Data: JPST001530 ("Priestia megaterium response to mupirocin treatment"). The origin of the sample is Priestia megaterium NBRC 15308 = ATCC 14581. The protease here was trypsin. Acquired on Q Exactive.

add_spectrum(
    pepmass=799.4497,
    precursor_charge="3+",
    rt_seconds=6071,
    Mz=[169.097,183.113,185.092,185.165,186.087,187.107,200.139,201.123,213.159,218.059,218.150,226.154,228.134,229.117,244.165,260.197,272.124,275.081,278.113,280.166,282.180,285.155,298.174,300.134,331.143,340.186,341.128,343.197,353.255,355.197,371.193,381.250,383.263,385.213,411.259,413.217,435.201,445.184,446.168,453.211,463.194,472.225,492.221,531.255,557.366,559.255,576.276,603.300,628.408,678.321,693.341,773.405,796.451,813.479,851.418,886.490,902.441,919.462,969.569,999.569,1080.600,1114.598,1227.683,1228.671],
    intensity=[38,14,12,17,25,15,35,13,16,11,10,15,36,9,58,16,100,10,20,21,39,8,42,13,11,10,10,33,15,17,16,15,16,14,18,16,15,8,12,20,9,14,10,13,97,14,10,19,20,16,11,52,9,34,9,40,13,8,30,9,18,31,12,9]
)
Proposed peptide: YNANIIVMPALVQGVNAAPSIIK
Estimated confidence: 0.90
Modifications: none | Formula: C109H182N28O30S | Precursor mass error: -1.0 ppm | Explained intensity: 37% | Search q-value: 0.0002 | Protein: Exodeoxyribonuclease 7 large subunit (xseA, A0A0B6AJ02) | Position in protein: 163-185 | Precursor neutral mass: 2395.327 Da | Order not fixed by the main ion series: Y1-N2, A3-N4, I6-M8, P9-Q13, G14-V15, N16-A17, P19-I21, I22-K23
Fragment matches:
260.197	y2+
278.113	b2+
280.166	int(PSI-H2O)
282.180	int(PAL)
285.155	int(VQG)
298.174	int(PSI)
331.143	b3-H2O+
381.250	int(PALV)
411.259	int(PSII)
413.217	int(NANI)
435.201	a4+
445.184	b4-H2O+
446.168	b4-NH3+
463.194	b4+
557.366	y5+
559.255	b5-NH3+
576.276	b5+
628.408	y6+
796.451	y8-NH3+
813.479	y8+
902.441	b8-NH3+
919.462	b8+
969.569	y10+
1080.600	y11-NH3+